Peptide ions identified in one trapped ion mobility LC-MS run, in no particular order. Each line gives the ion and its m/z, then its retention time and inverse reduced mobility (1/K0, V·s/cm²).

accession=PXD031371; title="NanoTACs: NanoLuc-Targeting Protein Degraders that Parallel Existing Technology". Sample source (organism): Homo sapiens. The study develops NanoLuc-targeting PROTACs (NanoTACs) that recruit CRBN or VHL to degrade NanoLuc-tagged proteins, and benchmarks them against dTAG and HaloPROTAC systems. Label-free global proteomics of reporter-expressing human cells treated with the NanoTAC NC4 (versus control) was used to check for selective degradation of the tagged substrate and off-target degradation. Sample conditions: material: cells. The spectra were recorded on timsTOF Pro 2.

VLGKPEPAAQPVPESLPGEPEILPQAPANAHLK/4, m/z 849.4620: 86.9 min, 1/K0 1.058
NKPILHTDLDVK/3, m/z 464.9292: 44.8 min, 1/K0 0.811
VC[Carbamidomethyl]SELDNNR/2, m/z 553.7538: 15.6 min, 1/K0 0.818
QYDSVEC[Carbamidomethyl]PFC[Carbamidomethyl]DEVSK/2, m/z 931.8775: 70.5 min, 1/K0 1.055
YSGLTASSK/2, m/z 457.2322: 17.6 min, 1/K0 0.779
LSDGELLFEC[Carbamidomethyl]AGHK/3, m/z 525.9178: 69.0 min, 1/K0 0.812
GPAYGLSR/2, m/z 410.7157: 38.3 min, 1/K0 0.760
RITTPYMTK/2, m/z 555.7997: 39.5 min, 1/K0 0.878
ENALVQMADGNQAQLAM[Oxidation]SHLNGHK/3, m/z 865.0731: 69.9 min, 1/K0 0.954
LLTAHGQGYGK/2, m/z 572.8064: 33.5 min, 1/K0 0.904
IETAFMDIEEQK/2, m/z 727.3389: 78.2 min, 1/K0 0.969
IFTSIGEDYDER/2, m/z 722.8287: 68.8 min, 1/K0 0.980
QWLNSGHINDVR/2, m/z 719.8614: 53.9 min, 1/K0 0.991
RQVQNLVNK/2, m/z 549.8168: 13.8 min, 1/K0 0.839
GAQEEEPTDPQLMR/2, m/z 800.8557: 54.3 min, 1/K0 0.988
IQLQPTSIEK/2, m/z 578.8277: 56.0 min, 1/K0 0.883
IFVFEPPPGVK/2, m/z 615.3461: 87.3 min, 1/K0 0.888
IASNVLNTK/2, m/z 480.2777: 41.0 min, 1/K0 0.803
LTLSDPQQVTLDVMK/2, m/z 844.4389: 92.0 min, 1/K0 1.055
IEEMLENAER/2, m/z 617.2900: 53.5 min, 1/K0 0.879
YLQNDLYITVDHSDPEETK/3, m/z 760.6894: 75.8 min, 1/K0 0.979
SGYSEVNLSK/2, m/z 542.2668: 43.8 min, 1/K0 0.826
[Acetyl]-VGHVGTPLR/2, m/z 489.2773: 44.4 min, 1/K0 0.798
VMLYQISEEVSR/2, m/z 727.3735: 81.8 min, 1/K0 0.975
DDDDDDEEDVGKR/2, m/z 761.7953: 15.0 min, 1/K0 0.946
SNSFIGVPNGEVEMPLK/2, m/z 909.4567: 92.1 min, 1/K0 1.080
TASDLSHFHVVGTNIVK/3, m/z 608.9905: 67.5 min, 1/K0 0.855
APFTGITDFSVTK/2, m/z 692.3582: 86.6 min, 1/K0 0.958
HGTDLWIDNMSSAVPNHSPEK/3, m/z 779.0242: 73.8 min, 1/K0 0.974
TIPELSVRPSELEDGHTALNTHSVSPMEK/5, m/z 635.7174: 79.8 min, 1/K0 0.911